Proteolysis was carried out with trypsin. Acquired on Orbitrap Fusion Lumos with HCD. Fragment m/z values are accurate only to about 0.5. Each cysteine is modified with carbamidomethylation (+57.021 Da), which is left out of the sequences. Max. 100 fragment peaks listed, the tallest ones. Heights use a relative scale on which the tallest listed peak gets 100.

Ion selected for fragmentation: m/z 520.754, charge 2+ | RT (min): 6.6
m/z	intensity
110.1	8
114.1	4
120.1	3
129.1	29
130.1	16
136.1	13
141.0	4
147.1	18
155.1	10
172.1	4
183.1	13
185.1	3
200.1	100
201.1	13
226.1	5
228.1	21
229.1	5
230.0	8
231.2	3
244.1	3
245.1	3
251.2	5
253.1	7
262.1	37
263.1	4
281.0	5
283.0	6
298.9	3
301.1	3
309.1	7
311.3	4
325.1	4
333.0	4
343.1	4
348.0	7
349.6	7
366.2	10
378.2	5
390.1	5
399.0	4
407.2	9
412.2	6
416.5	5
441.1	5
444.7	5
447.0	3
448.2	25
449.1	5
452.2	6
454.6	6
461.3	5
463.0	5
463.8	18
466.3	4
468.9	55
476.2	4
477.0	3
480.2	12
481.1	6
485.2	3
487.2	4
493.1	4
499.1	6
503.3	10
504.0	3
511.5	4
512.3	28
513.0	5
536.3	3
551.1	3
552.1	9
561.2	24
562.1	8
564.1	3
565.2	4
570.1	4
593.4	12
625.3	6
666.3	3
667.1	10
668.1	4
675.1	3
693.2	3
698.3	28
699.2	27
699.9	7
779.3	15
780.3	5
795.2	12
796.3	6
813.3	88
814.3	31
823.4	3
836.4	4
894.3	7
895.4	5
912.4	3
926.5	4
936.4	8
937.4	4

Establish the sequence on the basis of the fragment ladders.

For the precursor at m/z 520.754 in charge state 2+, the neutral mass is 1039.493 Da.

y ladder (C-terminus first), start = water + proton (19.018):
y1 147.1: +128.1 = K/Q
y2 262.1: +115.0 = D
y? 448.2: +186.1 = possibly W, or A + D, or E + G, or S + V (order not shown)
y? 561.2: +113.0 = L/I
y? 698.3: +137.1 = H
y? 813.3: +115.0 = D
y? 926.5: +113.2 = L/I
Remaining mass between the last y ion and MH+: 114.0 = N

b ladder from the N-terminus, baseline proton = 1.007:
b2 228.1: +227.1 = possibly A + R, or K/Q + V, or L/I + N (order not shown)
b3 343.1: +115.0 = D
b4 480.2: +137.1 = H
b5 593.4: +113.2 = L/I
b? 779.3: +185.9 = possibly W, or A + D, or E + G, or S + V (order not shown)
b? 894.3: +115.0 = D
Difference between MH+ less water and the last b ion: 128.2 = K/Q

Putting the steps together: NLDHL(185.9 Da)D(K/Q). This is not a full sequence. L = Leu or Ile.

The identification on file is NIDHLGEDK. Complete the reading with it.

The gap of 185.9 is GE, calculated 186.064.
Peptide mass: 1039.493 Da (calculated).

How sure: 0.99
Ion assignments: immonium H at 110.1; y1-H2O at 129.1; y1 at 147.1; a2 at 200.1; b2 at 228.1; y2-H2O at 244.1; y2 at 262.1; b3-H2O at 325.1; b3 at 343.1; y7²⁺ at 407.2; y4 at 448.2; y4+i at 449.1; y8²⁺ at 463.8; b4 at 480.2; y5 at 561.2; y5+i at 562.1; b5 at 593.4; y6 at 698.3; b7 at 779.3; b7+i at 780.3; y7 at 813.3; y7+i at 814.3; b8 at 894.3; y8 at 926.5